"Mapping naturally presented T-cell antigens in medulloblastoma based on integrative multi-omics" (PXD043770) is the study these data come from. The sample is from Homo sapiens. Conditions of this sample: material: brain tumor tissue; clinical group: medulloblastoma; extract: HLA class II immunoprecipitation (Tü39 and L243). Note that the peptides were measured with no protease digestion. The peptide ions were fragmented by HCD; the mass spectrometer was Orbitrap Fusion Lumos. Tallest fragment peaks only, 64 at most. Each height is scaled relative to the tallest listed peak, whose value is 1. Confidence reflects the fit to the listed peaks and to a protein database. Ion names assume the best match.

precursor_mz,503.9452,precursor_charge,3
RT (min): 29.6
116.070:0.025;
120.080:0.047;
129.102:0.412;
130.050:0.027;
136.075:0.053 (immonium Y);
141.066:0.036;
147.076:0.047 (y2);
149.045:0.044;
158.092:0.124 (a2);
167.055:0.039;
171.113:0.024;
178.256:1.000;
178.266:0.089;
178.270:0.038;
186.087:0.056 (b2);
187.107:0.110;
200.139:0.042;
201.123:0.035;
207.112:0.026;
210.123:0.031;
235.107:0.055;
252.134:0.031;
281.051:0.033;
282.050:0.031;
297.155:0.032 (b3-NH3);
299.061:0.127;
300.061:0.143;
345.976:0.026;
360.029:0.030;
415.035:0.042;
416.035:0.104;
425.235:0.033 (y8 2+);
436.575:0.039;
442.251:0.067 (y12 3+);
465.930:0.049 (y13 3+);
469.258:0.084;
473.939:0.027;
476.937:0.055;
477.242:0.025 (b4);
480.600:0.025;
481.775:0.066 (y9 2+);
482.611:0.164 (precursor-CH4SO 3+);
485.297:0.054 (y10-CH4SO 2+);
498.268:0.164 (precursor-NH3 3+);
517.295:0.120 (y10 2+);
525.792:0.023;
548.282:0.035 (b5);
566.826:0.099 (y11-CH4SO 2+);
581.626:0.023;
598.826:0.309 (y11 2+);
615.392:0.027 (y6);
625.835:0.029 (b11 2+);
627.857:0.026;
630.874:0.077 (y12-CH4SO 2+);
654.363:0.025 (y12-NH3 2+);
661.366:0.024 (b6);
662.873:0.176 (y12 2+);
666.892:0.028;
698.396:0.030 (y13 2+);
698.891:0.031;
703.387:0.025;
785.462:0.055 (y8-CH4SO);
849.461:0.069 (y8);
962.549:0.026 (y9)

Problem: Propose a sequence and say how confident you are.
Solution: NAKYAISM(+15.99)ARKIGA
ID confidence: 99%
Alternatives: n/a